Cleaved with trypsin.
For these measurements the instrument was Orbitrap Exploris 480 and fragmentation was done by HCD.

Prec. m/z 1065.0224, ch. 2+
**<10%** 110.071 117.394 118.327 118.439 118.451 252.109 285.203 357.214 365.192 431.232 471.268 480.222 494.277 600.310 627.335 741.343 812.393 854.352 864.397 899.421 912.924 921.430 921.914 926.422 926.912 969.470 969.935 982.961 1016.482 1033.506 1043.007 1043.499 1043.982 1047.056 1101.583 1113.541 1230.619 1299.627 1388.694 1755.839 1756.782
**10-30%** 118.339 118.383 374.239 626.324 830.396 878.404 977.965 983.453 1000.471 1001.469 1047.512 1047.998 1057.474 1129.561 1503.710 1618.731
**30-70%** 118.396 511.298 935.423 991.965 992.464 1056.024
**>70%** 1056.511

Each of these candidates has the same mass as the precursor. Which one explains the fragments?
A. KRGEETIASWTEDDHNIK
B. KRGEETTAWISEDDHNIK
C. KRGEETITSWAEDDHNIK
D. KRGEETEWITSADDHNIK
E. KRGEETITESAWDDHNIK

(D)
Number of matched b and y ions: 13 for A, 13 for B, 13 for C, 22 for D and 13 for E.

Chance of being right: 0.99
Marked peaks:
Imm-H 110.07
int. HN 252.11
b2 285.20
y3-NH3 357.21
int. HNI 365.19
y3 374.24
b4 471.27
int. DHNI 480.22
y4-NH3 494.28
y4 511.30
b5 600.31
y5 626.32
y6 741.34
y7 812.39
b7 830.40
b15^2+ 878.40
y8 899.42
b16-H2O^2+ 926.42
b16-NH3^2+ 926.91
b16^2+ 935.42
b17-H2O^2+ 982.96
y9-NH3 983.45
b17^2+ 991.97
y17-NH3^2+ 992.46
y9 1000.47
b8 1016.48
precursor-H2O^2+ 1056.02
precursor-NH3^2+ 1056.51
y10 1113.54
b9 1129.56
b10 1230.62
y11 1299.63
b12 1388.69
b13 1503.71
b14 1618.73